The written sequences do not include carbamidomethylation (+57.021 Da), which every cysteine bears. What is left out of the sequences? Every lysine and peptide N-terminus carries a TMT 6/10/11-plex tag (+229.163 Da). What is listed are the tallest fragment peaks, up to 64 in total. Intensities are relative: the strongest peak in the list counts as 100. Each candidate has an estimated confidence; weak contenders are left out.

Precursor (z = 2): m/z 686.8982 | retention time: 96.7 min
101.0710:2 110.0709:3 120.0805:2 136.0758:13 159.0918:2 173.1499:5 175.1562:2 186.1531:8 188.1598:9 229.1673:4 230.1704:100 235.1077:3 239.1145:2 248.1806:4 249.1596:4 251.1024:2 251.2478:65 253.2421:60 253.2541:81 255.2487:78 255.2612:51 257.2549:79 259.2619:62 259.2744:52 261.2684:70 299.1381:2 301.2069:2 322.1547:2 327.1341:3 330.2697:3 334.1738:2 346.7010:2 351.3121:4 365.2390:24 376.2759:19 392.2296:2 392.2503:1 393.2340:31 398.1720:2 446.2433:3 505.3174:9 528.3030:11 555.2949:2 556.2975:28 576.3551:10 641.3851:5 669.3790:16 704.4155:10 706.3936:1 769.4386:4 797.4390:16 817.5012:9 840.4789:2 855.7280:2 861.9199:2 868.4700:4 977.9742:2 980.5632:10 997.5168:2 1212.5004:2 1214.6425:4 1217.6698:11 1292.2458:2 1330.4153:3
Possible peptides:
#1 YYLQAEK, 99%
Elemental formula: C59[13C]8H103N11[15N]2O17; Monoisotopic mass: 1371.7804 Da; Cleavages seen: 6 of 6; Neutral mass: 1371.782 Da; Order not shown by the fragments: none
Fragment assignments: Imm-Q at 101.0710; Imm-Y at 136.0758; cleaved tag at 230.1704; a1 at 365.2390; y1 at 376.2759; b1 at 393.2340; y2 at 505.3174; a2 at 528.3030; b2 at 556.2975; y3 at 576.3551; a3 at 641.3851; b3 at 669.3790; y4 at 704.4155; b4 at 797.4390; y5 at 817.5012; a5 at 840.4789; b5 at 868.4700; y6 at 980.5632; b6 at 997.5168

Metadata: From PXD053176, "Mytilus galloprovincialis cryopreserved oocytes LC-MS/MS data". The sample under study is from Mytilus galloprovincialis. Sample conditions: material: oocytes; multiplexed conditions: seawater control, DMSO 1.5 M, ethylene glycol 1.5 M, each cryoprotectant with flash freezing or monitored slow freezing; fraction: 4. Proteolysis: trypsin. What were the spectra measured on? LTQ Orbitrap Elite.